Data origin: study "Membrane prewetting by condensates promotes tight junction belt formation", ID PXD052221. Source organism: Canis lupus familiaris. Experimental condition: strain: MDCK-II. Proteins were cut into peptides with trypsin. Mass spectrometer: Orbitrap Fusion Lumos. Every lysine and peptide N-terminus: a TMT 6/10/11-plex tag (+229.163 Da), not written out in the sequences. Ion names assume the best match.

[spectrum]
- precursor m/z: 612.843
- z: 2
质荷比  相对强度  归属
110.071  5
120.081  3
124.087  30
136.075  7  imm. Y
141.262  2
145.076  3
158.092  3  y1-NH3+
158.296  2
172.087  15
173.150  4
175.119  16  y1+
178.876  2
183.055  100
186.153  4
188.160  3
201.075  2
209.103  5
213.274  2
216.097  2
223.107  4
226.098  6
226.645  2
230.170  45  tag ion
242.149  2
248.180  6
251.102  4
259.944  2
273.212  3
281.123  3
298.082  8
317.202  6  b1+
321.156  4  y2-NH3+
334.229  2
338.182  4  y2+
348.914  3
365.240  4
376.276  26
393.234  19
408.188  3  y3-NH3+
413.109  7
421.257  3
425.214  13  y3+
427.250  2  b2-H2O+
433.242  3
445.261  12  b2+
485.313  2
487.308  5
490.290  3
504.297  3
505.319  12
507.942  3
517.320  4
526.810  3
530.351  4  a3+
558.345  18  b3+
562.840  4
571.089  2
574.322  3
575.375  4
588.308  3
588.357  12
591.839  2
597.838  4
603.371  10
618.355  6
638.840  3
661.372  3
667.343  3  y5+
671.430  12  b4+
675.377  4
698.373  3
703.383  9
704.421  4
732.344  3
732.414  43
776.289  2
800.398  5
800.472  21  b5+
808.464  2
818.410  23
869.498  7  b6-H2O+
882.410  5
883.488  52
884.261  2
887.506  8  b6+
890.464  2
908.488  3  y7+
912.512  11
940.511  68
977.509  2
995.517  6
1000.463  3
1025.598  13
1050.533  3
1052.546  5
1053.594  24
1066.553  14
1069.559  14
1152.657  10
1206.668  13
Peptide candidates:
1. SQLLESYR, 0.99
Mods: only the fixed ones; Elemental formula: C51[13C]4H90N13[15N]O17; Monoisotopic mass: 1223.6713 Da; Backbone bonds with an ion: 7 of 7; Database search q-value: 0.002; Protein: 26S proteasome non-ATPase regulatory subunit 6 (PSMD6, A0A8P0T2Z1); Residues: 430-437; Organism: Canis lupus; Precursor neutral mass: 1223.671 Da; Residues the ladder does not order: none